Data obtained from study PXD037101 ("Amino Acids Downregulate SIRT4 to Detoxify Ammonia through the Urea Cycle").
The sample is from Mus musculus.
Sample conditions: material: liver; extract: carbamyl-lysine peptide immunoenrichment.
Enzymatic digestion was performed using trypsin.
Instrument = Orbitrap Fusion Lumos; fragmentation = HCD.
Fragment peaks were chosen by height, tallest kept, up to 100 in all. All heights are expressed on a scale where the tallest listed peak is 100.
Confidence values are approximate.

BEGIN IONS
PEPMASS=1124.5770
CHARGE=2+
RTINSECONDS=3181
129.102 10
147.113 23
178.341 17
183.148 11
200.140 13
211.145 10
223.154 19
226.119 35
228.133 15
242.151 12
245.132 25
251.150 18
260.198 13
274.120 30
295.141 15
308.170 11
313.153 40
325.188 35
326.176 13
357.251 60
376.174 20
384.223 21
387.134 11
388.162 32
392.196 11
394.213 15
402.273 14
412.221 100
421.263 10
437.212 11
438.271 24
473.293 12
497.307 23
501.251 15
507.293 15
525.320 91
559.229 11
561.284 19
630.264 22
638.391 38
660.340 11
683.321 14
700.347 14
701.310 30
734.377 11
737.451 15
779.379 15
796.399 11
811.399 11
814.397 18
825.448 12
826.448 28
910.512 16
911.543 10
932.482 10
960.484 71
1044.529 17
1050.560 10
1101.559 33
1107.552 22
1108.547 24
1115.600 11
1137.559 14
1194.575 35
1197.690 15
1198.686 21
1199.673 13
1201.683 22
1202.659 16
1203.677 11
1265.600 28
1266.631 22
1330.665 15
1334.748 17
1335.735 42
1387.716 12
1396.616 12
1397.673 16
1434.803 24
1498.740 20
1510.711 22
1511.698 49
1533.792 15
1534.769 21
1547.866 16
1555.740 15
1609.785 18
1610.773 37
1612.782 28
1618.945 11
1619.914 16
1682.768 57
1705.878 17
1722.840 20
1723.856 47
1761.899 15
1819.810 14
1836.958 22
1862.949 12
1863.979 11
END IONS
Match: SPQVILVN[Deamidated]MASFPEC[Carbamidomethyl]TAAAIK [85%]; alternatively SPQVILVNMASFPEC[Carbamidomethyl]TAAAIK via the M+1 peak [5%]
Modifications: deamidation on N8 and carbamidomethylation on C15
Chemical formula: C99H162N24O31S2
Monoisotopic mass: 2247.1279 Da
Mass error: +5.1 ppm
Matched intensity: 34%
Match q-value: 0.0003
Interpreted peaks for the leading candidate: 147.113 is y1, 260.198 is y2, 402.273 is y4, 734.377 is y7, 960.484 is y9, 1107.552 is y10, 1194.575 is y11, 1265.600 is y12, 1511.698 is y14, 1610.773 is y15, 1723.856 is y16, 1836.958 is y17, 313.153 is b3, 412.221 is b4, 638.391 is b6, 737.451 is b7, 129.102 is y1-H2O, 295.141 is b3-H2O, 394.213 is b4-H2O, 507.293 is b5-H2O, 384.223 is a4, 325.188 is PQV internal, 387.134 is PEC[Carbamidomethyl] internal, 438.271 is PQVI internal, 1108.547 is y10 iso1